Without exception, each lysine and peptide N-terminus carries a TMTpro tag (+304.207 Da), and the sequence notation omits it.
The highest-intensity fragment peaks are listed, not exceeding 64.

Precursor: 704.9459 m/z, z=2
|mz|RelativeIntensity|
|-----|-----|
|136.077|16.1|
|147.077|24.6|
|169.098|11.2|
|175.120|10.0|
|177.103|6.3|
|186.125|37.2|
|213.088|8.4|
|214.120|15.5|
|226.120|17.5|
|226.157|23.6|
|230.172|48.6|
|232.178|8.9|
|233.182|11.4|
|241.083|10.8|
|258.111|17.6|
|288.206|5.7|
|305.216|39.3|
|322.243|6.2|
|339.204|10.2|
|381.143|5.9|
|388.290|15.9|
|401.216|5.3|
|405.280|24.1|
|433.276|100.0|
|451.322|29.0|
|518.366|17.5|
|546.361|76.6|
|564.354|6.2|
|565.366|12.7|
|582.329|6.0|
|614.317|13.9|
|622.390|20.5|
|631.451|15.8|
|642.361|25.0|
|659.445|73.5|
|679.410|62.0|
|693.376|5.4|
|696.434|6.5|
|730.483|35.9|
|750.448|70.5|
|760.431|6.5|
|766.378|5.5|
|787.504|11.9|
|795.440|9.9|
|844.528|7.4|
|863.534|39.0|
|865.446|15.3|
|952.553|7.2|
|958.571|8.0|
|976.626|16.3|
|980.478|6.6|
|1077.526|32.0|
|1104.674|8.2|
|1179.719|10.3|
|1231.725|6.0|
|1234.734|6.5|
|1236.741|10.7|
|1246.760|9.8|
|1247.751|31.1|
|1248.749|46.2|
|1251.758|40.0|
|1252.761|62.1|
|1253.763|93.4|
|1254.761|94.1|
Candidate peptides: {"QLIAGGNK": "high, 99%"}
Monoisotopic mass: 1407.8695 Da | Bond coverage: 7 of 7 | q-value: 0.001 | From protein: Phosphopentomutase (Pgm2, Q7TSV4) | Location: 45-52
Fragment matches: 433.276 -> b1, 546.361 -> b2, 659.445 -> b3, 750.448 -> y5, 679.410 -> y4, 305.216 -> whole tag, 863.534 -> y6, 730.483 -> b4, 451.322 -> y1, 405.280 -> a1, 622.390 -> y3, 518.366 -> a2, 976.626 -> y7, 631.451 -> a3, 565.366 -> y2, 787.504 -> b5, 958.571 -> b7, 844.528 -> b6, 696.434 -> prec-NH3²⁺

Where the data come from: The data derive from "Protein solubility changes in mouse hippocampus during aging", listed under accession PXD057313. The sample is from Mus musculus. Experimental condition: run type: fraction series; material: hippocampus; fraction: 12. Digest: trypsin. Note that the data were acquired on Orbitrap Exploris 480 with HCD fragmentation.